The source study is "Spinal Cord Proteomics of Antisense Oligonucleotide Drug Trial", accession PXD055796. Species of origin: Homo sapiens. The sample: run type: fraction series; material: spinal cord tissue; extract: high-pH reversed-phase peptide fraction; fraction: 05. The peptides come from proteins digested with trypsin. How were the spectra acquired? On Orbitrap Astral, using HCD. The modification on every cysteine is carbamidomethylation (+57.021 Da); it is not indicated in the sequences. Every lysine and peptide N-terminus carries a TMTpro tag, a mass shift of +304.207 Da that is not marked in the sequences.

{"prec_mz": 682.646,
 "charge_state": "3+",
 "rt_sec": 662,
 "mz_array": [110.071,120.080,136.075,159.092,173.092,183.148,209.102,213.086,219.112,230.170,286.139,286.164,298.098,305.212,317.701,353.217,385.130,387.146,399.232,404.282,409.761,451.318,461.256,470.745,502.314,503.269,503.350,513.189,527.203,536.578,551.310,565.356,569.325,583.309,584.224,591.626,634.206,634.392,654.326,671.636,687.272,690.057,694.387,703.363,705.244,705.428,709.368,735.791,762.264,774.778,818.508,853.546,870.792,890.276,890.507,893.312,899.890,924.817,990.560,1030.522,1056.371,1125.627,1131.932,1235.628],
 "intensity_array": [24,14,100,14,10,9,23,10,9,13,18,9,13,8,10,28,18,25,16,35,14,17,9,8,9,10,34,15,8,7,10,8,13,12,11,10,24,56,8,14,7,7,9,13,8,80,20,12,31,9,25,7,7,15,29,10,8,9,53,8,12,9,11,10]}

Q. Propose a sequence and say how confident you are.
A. VVMALGDYMGASCHAC [99%]

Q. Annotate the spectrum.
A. 136.075 -> imm(Y), 705.428 -> b4, 634.392 -> b3, 990.560 -> b7, 404.282 -> b1, 503.350 -> b2, 762.264 -> y7, 818.508 -> b5, 387.146 -> y3, 634.206 -> y5, 110.071 -> imm(H), 209.102 -> internal HA, 385.130 -> internal SCH, 286.139 -> internal LGD, 298.098 -> internal CH, 1056.371 -> y9, 893.312 -> y8, 705.244 -> y6, 305.212 -> intact tag

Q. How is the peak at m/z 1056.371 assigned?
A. m/z 1056.371 is identified as y9, representing the last 9 residues (YMGASCHAC), charge 1+.

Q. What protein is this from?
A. Eukaryotic initiation factor 4A-I (EIF4A1, P60842), residues 119 to 134.